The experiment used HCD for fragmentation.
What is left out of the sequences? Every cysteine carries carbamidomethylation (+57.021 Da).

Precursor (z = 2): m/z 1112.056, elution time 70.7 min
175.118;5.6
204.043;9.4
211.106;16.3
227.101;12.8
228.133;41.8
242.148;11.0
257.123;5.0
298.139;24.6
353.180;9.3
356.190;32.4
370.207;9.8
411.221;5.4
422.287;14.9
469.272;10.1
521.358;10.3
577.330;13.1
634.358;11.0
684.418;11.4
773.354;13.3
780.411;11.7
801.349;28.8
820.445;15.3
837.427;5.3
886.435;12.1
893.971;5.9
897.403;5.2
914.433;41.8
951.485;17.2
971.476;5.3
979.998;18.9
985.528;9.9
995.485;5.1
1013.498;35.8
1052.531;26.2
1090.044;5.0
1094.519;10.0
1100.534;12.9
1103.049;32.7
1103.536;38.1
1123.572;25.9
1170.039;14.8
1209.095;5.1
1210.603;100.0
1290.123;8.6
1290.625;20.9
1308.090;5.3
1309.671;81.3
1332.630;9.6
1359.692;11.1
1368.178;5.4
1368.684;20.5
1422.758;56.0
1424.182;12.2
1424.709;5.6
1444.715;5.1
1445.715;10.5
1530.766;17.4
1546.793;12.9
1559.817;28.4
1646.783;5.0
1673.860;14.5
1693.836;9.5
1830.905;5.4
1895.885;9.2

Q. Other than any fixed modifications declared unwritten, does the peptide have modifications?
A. No modification to report.

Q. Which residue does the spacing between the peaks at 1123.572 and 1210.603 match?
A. Delta = 87.031; match: serine (S) (residue mass 87.032).

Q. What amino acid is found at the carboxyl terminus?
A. Arginine (R).

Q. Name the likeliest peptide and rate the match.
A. {"TYGDLNHLVSATMSGVTTSLR": "99%"}

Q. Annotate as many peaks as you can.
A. 175.118 = y1 | 228.133 = int(LN) | 577.330 = y5 | 773.354 = a7 | 780.411 = y15^2 | 801.349 = b7 | 820.445 = y8 | 837.427 = y16^2 | 886.435 = a8 | 893.971 = y17^2 | 897.403 = b8-17 | 914.433 = b8 | 951.485 = y9 | 971.476 = y19-17^2 | 979.998 = y19^2 | 995.485 = b9-18 | 1013.498 = b9 | 1052.531 = y10 | 1100.534 = b10 | 1103.049 = parent-18^2 | 1103.536 = parent-17^2 | 1123.572 = y11 | 1210.603 = y12 | 1309.671 = y13 | 1422.758 = y14 | 1559.817 = y15 | 1646.783 = b16 | 1673.860 = y16